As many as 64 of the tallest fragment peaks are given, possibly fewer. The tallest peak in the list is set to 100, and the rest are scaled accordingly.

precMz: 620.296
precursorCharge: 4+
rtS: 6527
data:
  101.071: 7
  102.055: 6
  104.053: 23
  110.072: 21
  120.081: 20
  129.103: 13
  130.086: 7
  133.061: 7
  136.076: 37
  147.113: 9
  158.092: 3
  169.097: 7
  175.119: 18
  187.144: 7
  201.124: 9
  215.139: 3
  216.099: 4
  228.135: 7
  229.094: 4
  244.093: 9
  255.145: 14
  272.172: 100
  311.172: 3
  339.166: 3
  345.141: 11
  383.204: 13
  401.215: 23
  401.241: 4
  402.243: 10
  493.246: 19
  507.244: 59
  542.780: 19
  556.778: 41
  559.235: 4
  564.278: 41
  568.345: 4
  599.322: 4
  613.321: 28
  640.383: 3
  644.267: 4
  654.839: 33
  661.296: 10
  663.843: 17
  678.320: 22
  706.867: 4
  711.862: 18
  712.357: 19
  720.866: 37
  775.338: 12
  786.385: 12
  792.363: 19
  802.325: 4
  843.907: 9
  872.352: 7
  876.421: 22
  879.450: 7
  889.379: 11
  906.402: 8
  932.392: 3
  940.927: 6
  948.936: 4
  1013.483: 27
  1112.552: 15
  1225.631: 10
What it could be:
* DQTIRFDHVITNMNNNYEPR picked at isotope +1, 85%
* something unlisted, 15%
Modified residues: none; Formula: C105H161N33O35S; Calculated monoisotopic mass: 2476.1554 Da; Share of listed intensity explained: 82%; Backbone bonds with an ion: 15 of 19; From protein: Complement C1q subcomponent subunit B (C1QB, P02746)
Assignments:
  272.172 y2
  507.244 b8^2+
  564.278 y4
  556.778 b9^2+
  720.866 b12^2+
  136.076 imm Y
  654.839 b11-H2O^2+
  613.321 b10^2+
  1013.483 b8
  104.053 imm M
  401.215 y3
  678.320 y5
  876.421 b7
  110.072 imm H
  120.081 imm F
  712.357 b12-NH3^2+
  792.363 y6
  711.862 b12-H2O^2+
  175.119 y1
  663.843 b11^2+
  1112.552 b9
  255.145 y2-NH3
  383.204 y3-H2O
  775.338 y6-NH3
  786.385 b13^2+
  889.379 y7-NH3
  345.141 b3
  1225.631 b10
  661.296 y5-NH3
  244.093 b2
  906.402 y7
  101.071 imm Q
  187.144 internal TI-CO
  102.055 imm E
  229.094 internal NN
  948.936 b16-NH3^2+
  216.099 a2
  215.139 internal TI
  158.092 y1-NH3

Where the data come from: The sample material stems from Homo sapiens. The protein sample was treated with trypsin for digestion. Fragmentation used: HCD.